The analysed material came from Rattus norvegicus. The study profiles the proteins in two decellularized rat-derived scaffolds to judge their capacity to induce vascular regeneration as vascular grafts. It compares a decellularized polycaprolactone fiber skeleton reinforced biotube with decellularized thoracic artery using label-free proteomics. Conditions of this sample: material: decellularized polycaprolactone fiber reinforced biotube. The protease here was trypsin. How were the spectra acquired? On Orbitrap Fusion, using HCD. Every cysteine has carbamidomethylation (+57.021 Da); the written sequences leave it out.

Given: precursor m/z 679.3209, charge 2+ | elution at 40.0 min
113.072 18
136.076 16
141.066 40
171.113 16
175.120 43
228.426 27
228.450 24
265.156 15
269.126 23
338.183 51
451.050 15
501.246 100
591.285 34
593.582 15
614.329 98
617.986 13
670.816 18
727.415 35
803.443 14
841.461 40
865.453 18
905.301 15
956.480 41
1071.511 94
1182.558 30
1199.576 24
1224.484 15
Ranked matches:
1. GTQDDNLLYYR	99%
Mods: none
Theoretical neutral mass: 1356.6310 Da
Precursor error: -2.8 ppm
Bond coverage: 9 of 10
From protein: Laminin subunit alpha-5 (Lama5, F1MAN8)
Identified fragments:
imm(Y) 136.08
b2-H2O 141.07
y1 175.12
b3-H2O 269.13
y2 338.18
y3 501.25
y9-H2O++ 591.29
y4 614.33
prec-NH3++ 670.82
y5 727.42
y6 841.46
y7 956.48
y8 1071.51
y9-NH3 1182.56
y9 1199.58